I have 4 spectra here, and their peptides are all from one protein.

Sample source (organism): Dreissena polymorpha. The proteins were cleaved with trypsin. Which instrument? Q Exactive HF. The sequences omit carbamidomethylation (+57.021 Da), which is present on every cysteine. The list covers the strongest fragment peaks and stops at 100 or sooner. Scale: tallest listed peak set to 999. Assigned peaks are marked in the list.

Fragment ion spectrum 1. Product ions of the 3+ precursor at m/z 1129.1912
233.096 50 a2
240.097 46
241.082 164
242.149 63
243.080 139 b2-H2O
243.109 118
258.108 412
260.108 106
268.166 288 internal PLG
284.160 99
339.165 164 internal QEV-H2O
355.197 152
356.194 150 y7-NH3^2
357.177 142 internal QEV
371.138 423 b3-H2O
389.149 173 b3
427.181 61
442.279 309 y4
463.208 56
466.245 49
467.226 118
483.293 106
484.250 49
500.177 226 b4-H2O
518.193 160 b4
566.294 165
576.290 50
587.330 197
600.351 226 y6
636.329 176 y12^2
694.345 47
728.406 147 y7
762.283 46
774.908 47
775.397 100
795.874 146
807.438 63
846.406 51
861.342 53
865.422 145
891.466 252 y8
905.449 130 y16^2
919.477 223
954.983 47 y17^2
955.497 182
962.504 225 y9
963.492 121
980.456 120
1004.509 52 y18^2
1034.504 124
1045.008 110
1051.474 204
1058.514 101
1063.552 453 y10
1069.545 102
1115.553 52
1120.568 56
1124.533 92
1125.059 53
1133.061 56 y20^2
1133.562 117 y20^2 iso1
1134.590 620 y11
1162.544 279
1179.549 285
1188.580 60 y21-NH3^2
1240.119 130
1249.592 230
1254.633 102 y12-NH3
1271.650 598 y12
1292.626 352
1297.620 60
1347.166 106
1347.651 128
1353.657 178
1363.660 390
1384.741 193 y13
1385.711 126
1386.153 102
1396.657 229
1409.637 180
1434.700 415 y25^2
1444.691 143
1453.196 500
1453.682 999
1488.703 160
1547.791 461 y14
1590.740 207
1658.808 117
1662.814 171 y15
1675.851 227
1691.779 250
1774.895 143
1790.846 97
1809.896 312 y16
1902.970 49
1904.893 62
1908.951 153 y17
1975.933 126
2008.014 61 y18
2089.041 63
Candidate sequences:
1) EMQEVDM[Oxidation]NQQEVVFDYLHATAYQGTPLGR (98%)

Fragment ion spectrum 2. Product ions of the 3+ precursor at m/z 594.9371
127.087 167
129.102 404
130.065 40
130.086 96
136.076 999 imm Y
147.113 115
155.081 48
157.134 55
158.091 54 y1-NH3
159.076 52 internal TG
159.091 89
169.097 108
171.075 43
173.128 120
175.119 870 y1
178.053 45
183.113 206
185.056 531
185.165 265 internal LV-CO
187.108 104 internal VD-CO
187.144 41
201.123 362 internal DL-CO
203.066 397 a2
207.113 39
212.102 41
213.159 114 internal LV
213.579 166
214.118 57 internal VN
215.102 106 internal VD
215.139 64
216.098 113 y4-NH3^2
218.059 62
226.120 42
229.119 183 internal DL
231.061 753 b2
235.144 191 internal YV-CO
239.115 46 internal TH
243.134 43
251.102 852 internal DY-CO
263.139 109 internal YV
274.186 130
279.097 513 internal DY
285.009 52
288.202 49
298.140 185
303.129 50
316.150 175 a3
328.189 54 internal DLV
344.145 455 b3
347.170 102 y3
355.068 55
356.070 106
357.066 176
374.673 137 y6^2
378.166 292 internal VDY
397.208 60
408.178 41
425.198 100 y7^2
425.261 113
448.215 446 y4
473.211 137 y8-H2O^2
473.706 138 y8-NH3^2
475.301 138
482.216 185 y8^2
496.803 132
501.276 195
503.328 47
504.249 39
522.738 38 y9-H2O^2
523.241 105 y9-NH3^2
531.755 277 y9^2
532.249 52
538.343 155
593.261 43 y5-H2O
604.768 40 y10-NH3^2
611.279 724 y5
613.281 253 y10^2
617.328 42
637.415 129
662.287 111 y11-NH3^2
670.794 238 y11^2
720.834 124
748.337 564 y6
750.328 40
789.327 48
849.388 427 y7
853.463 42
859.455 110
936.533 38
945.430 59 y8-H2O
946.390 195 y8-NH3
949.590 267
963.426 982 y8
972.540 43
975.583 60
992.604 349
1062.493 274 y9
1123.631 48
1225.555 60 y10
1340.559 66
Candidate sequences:
1) DDLVDYVNTHYTGDR (99%)

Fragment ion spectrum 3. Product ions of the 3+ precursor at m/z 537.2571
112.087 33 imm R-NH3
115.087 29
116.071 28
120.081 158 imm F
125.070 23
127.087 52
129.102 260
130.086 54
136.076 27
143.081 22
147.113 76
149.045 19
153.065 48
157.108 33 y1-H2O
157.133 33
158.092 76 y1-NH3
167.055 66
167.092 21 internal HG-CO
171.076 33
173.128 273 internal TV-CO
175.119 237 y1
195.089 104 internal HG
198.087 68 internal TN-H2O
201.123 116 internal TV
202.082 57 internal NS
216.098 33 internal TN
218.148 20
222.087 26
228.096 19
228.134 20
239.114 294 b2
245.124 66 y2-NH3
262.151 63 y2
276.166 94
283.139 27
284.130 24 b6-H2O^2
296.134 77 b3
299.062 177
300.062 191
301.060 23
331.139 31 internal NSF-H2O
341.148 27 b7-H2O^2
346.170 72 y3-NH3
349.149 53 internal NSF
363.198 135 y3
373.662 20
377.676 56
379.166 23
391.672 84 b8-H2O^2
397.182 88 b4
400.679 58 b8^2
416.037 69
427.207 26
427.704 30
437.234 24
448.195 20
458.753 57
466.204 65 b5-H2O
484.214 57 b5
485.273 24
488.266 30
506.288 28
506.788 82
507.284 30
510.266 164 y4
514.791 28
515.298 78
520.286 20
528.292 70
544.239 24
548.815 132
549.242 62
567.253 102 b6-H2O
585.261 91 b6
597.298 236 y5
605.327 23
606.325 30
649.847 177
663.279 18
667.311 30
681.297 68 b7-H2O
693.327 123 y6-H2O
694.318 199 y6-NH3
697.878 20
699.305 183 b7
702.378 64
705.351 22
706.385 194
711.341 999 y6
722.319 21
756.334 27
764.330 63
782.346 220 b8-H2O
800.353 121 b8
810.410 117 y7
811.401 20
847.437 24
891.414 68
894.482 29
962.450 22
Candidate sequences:
1) THGTSTNTVNSFTSR (99%)

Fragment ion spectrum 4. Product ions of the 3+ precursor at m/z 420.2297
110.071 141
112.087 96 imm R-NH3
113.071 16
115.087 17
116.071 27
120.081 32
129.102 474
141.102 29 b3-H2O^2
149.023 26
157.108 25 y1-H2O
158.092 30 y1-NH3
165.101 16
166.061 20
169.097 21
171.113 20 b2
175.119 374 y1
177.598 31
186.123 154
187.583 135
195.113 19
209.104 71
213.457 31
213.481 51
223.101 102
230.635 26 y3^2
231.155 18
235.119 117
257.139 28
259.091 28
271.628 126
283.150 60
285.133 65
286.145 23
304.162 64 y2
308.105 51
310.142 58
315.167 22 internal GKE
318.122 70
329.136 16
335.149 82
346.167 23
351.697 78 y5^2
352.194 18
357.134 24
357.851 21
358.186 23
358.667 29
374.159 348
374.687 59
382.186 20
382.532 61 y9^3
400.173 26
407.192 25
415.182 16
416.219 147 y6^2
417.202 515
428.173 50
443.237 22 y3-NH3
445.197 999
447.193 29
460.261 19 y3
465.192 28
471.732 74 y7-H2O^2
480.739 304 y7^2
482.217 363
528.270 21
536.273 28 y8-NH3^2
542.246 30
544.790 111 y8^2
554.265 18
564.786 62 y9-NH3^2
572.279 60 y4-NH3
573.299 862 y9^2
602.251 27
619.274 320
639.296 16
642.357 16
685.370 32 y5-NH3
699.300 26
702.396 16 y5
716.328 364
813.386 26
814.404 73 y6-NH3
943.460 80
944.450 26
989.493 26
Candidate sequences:
1) LGKEEIERER (99%)
Probably co-isolated: RGCAPPHFCR (3+), giving 335.149 y2, 374.159 b3, 445.197 b4, 482.217 y3, 542.246 b5, 619.274 y4, 716.328 y5, 813.386 y6

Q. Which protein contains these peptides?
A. Mitochondrial-processing peptidase subunit beta (DPMN_120797, A0A9D4JT09).

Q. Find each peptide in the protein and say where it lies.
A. LGKEEIERER (157-166), EMQEVDMNQQEVVFDYLHATAYQGTPLGR (172-200), DDLVDYVNTHYTGDR (215-229), THGTSTNTVNSFTSR (316-330).

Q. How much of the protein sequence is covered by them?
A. 20%, that is 69 of 352 residues.